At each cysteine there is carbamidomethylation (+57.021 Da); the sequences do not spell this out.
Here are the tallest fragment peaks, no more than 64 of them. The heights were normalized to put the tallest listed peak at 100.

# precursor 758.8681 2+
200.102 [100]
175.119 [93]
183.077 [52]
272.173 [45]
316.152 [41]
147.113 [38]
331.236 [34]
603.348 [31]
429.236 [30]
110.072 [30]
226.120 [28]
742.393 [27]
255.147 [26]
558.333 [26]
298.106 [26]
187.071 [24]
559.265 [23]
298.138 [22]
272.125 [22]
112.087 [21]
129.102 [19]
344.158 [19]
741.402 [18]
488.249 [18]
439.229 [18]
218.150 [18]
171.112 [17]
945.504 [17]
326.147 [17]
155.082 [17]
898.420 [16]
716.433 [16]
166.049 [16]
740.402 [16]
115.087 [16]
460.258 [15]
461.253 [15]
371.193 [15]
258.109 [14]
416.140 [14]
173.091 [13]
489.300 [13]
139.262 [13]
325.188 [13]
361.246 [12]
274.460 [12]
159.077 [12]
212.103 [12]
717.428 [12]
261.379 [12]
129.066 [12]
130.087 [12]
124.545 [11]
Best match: AQADADGGDIGGGATIK
Certainty: probable, 90%
Chemical formula: C61H101N19O26
Matched intensity: 26%
Bonds covered: 7 of 16
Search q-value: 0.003
Protein match: Flagellar associated protein (CHLRE_14g614850v5, A0A2K3CXH6)
Organism: Chlamydomonas reinhardtii
Measured neutral mass: 1515.722 Da
Fragment assignments:
y1: 147.11
y3: 361.25
y5: 489.30
y7: 603.35
y8: 716.43
y11: 945.50
b2: 200.10
y1-H2O: 129.10
y1-NH3: 130.09
b2-NH3: 183.08
internal ADA: 258.11

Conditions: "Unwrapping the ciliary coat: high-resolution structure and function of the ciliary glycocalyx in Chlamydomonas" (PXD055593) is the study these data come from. The sample is from Chlamydomonas reinhardtii. The sample: strain: M32; genotype: wild type; material: isolated cilia. Proteolysis: trypsin. Fragmentation was carried out by HCD, with Q Exactive HF as the instrument.